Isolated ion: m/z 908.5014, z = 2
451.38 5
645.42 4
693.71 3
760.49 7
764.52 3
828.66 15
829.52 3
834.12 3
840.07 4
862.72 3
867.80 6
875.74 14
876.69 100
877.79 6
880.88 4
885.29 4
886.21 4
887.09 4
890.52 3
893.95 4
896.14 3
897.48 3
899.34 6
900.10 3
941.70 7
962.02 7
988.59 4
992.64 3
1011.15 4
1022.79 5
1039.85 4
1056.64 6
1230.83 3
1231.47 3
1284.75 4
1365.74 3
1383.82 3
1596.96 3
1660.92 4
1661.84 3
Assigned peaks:
y1: 451.38
y4: 828.66
y5: 941.70
y6: 1056.64
y8: 1284.75
y9: 1383.82
b3: 645.42
b4: 760.49
b5: 875.74
b6: 988.59
b9: 1365.74
y4 13C: 829.52
Likeliest peptide: (+304.21)-QVLDN(+0.98)LTM(+15.99)EK(+304.21) 99%
Elemental formula: C66[13C]14H136N14[15N]4O26S
Explained intensity: 27%
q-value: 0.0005
From protein: Keratin, type I cytoskeletal 9 (KRT9, P35527)
Position in protein: 262-271

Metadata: The sample under study is from Homo sapiens. Conditions of this sample: strain: HEK293A; material: cells; extract: streptavidin pulldown of biotinylated proteins; multiplexed conditions: Galphaq(Q209L)-TurboID, Galphaq(wild type)-TurboID, TurboID-CaaX control. Proteins were subjected to digestion with trypsin. Spectra from Orbitrap Fusion, fragmentation method CID. Expect fragment mass errors of up to 0.5 m/z.